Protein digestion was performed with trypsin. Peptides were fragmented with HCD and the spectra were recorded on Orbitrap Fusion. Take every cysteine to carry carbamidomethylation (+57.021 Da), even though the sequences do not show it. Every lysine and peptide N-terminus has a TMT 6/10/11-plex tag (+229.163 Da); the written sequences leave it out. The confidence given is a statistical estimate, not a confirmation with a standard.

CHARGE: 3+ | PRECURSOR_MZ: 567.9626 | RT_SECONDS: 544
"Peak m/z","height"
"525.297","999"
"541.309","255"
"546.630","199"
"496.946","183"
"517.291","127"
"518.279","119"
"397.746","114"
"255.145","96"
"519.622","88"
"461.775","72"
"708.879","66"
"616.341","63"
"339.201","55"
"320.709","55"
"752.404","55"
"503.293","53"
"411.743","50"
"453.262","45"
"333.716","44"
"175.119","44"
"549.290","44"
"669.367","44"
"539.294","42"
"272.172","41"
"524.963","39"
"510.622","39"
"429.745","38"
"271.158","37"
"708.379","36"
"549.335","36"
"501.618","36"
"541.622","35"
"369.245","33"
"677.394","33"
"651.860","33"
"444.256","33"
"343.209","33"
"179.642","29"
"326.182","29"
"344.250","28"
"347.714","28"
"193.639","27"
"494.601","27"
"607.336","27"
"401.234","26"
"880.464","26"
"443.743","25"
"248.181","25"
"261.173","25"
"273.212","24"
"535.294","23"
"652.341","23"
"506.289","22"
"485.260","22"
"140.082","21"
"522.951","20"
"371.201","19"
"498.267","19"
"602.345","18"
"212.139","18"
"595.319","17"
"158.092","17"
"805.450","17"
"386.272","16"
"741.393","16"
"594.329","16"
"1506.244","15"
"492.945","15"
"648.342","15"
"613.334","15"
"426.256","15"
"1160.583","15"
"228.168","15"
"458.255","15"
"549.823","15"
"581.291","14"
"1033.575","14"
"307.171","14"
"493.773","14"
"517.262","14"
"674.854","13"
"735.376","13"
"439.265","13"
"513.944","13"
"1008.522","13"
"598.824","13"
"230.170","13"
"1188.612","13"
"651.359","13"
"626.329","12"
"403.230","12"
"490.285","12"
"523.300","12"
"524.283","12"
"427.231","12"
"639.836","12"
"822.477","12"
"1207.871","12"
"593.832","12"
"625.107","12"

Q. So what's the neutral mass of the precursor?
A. The calculation (m/z − 1.00728) × 3 returns 1700.866 Da.

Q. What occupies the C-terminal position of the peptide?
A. Arginine [R].

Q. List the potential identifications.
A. RPM[Oxidation]QQM[Oxidation]QPTAPR
Est. probability: 0.99

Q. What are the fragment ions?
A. 158.092 is y(1)-NH3+, 175.119 is y(1)+, 193.639 is b(1)++, 230.170 is tag ion, 255.145 is y(2)-NH3+, 271.158 is y(5)++, 272.172 is y(2)+, 307.171 is b(3)-NH3++, 326.182 is y(3)-NH3+, 343.209 is y(3)+, 371.201 is b(4)-NH3++, 386.272 is b(1)+, 427.231 is y(4)-NH3+, 443.743 is b(5)++, 444.256 is y(4)+, 517.262 is b(6)++, 523.300 is y(5)-H2O+, 524.283 is y(5)-NH3+, 541.309 is y(5)+, 546.630 is parent-CH4SO+++, 581.291 is b(7)++, 613.334 is b(3)-NH3+, 651.359 is y(6)-H2O+, 652.341 is y(6)-NH3+, 669.367 is y(6)+, 741.393 is b(4)-NH3+, 752.404 is y(7)-CH4SO+, 822.477 is b(5)-CH4SO+, 880.464 is y(8)-CH4SO+, 1008.522 is y(9)-CH4SO+